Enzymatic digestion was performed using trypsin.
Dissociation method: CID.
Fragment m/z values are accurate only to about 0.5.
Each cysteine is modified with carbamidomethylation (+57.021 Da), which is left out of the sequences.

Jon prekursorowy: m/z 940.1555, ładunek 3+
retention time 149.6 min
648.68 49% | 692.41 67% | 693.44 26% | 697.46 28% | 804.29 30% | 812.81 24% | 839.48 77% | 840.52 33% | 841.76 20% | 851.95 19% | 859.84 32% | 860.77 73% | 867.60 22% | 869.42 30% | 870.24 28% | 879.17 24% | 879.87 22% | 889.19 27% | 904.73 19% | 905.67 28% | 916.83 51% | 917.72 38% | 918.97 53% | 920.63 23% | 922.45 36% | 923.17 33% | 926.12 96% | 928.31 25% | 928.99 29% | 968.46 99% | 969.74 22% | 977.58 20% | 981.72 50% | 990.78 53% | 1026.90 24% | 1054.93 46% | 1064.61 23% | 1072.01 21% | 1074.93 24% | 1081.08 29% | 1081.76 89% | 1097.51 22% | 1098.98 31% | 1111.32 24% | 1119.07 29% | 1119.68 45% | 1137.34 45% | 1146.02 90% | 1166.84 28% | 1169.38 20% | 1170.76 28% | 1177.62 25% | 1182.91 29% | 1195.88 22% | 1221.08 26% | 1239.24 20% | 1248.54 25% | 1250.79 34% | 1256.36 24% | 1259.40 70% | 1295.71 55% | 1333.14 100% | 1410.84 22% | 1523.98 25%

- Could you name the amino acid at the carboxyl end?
  K, that is, lysine.

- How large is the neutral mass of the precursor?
  Multiplying (m/z − 1.00728) by 3 gives a neutral mass of 2817.445 Da.

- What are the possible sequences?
  1. AVHSSVPFIGDNAIDTLLEFYNLFK[+8.0142], 0.99

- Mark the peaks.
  {"y5": 692.41, "y5 iso1": 693.44, "b16^2+": 812.81, "y6": 839.48, "y6 iso1": 840.52, "b17^2+": 869.42, "y24^3+": 916.83, "b18^2+": 926.12, "y7": 968.46, "b10-H2O": 977.58, "b19^2+": 990.78, "y8": 1081.76, "y19^2+": 1119.68, "b21^2+": 1146.02, "y20^2+": 1169.38, "y9-NH3": 1177.62, "y22^2+": 1256.36, "b23^2+": 1259.40, "y10": 1295.71, "b24^2+": 1333.14, "y11": 1410.84, "y12": 1523.98}

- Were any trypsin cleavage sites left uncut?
  None were missed.

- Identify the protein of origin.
  Probable succinyl-diaminopimelate desuccinylase (NWMN_1929, A0A0H3K9H0), residues 210 to 234.

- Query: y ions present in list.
  y5, y6, y7, y8, y10, y11, y12, y19, y20, y22 and y24.

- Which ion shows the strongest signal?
  m/z 1333.14 is assigned as b24^2+, that is, the first 24 residues (AVHSSVPFIGDNAIDTLLEFYNLF), charge 2+.